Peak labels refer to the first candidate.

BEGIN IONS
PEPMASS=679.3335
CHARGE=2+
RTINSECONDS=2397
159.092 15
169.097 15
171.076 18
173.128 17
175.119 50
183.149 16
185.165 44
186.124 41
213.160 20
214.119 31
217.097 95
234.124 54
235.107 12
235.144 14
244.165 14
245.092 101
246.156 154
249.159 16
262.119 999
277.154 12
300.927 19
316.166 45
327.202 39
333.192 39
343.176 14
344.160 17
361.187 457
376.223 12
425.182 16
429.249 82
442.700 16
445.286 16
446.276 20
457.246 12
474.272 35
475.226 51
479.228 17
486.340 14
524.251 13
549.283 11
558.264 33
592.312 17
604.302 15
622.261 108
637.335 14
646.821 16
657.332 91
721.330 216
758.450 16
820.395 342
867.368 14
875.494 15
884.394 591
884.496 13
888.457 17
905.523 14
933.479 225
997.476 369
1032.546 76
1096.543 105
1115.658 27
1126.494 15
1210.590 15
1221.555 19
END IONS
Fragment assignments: 175.119 = y_1, 246.156 = y_2, 475.226 = y_4, 622.261 = y_5, 721.330 = y_6, 884.394 = y_7, 442.700 = y_7++, 1096.543 = y_9, 1210.590 = y_10, 262.119 = b_2, 361.187 = b_3, 474.272 = b_4, 637.335 = b_5, 997.476 = b_8, 558.264 = y_5-CH4SO, 657.332 = y_6-CH4SO, 820.395 = y_7-CH4SO, 867.368 = y_7-NH3, 933.479 = y_8-CH4SO, 1032.546 = y_9-CH4SO, 245.092 = b_2-NH3, 343.176 = b_3-H2O, 344.160 = b_3-NH3, 457.246 = b_4-NH3, 234.124 = a_2, 333.192 = a_3, 446.276 = a_4, 185.165 = internal VI-CO, 186.124 = internal NV-CO, 213.160 = internal VI, 214.119 = internal NV, 249.159 = internal IY-CO, 277.154 = internal IY, 327.202 = internal NVI, 376.223 = internal VIY
Best candidate: FNVIYVM[+15.9949]NDAR
Confidence: very high
Could also be: none
PTMs: oxidation on M7
Molecular formula: C60H92N16O18S
Mass error: +2.1 ppm
Intensity explained: 88%
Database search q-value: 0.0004
Order not shown by the fragments: none

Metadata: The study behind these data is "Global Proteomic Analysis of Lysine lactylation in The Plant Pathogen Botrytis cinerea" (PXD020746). Sample conditions: organism: Botrytis cinerea; strain: B05.10; material: mycelium; genotype: wild type; medium: YEPD; extract: anti-lactyllysine enriched tryptic peptides. The peptides come from proteins digested with trypsin. Mass spectrometer Q Exactive HF, fragmentation HCD.